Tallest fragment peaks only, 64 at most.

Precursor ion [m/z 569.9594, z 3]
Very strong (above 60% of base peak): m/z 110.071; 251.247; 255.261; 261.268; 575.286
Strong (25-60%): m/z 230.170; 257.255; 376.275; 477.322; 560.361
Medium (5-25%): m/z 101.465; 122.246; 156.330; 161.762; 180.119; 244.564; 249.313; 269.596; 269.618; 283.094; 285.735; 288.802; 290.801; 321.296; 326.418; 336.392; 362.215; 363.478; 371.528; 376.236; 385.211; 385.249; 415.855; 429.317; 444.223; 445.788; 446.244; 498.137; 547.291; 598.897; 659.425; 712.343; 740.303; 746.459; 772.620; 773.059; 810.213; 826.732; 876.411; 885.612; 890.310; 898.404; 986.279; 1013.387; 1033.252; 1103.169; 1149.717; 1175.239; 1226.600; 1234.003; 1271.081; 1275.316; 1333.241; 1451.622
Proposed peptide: (tmt)-DTEHADSVM(ox)TK(tmt), secure, 99%
Formula: C65[13C]8H120N16[15N]2O26S
Theoretical neutral mass: 1706.8551 Da
Mass error: +0.7 ppm
Share of listed intensity explained: 37%
Backbone bonds with an ion: 7 of 10
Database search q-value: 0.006
Source protein: Spectrin alpha (MGAL_10B045158, A0A8B6D810)
Taxon: Mytilus galloprovincialis
Measured neutral mass: 1706.856 Da
Stretches of unproven order: D1-T2, A5-D6, V8-M9
Annotation: 110.071 imm(H); 230.170 intact tag; 362.215 y4++; 376.275 y1; 446.244 b2; 477.322 y2; 547.291 a3; 560.361 y3-CH4SO; 575.286 b3; 659.425 y4-CH4SO; 712.343 b4; 746.459 y5-CH4SO; 898.404 b6

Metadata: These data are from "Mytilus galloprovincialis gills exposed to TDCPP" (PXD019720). Derived from Mytilus galloprovincialis. Conditions of this sample: run type: fraction series; material: gills; mixed conditions: control, solvent control (acetone) and TDCPP 10 µg/L at 7 and 28 days; extract: high pH reversed-phase peptide fraction; fraction: fraction 4. The digesting enzyme was trypsin. Recorded on LTQ Orbitrap Elite.